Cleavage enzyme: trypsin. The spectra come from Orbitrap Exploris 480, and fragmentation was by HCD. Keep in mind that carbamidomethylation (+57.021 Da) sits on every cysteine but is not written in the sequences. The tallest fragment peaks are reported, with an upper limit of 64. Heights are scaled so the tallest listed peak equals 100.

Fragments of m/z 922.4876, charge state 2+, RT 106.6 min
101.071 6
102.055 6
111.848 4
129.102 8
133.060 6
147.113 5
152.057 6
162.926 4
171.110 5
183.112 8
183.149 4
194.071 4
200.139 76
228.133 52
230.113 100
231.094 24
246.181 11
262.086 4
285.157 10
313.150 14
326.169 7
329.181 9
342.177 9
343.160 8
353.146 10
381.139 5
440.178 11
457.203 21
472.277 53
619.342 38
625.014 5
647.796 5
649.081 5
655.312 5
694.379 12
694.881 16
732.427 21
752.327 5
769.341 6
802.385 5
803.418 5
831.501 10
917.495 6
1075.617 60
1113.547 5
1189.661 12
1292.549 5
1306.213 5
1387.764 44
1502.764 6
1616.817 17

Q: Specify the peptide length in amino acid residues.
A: The peptide has 17 residues.

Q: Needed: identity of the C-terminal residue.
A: Lysine (K).

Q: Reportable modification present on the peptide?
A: No modifications to list.

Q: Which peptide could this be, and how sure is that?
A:
1. NLGGDPTNPFVIFPEVK (confidence 0.99)

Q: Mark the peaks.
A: {"147.113": "y1+", "246.181": "y2+", "472.277": "y4+", "619.342": "y5+", "732.427": "y6+", "831.501": "y7+", "1075.617": "y9+", "1189.661": "y10+", "1387.764": "y12+", "694.379": "y12++", "1502.764": "y13+", "1616.817": "y15+", "228.133": "b2+", "285.157": "b3+", "342.177": "b4+", "457.203": "b5+", "655.312": "b7+", "769.341": "b8+", "129.102": "y1-H2O+", "440.178": "b5-NH3+", "752.327": "b8-NH3+", "200.139": "a2+", "313.150": "internal PTN", "326.169": "internal PEV", "343.160": "internal LGGD", "102.055": "imm(E)", "694.881": "y12++ iso1"}

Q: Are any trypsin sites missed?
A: No site was missed.

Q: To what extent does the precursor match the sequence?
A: Referenced to the computed m/z of 922.4831, the error is +4.9 ppm.

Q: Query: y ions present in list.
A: y1, y2, y4, y5, y6, y7, y9, y10, y12, y13 and y15.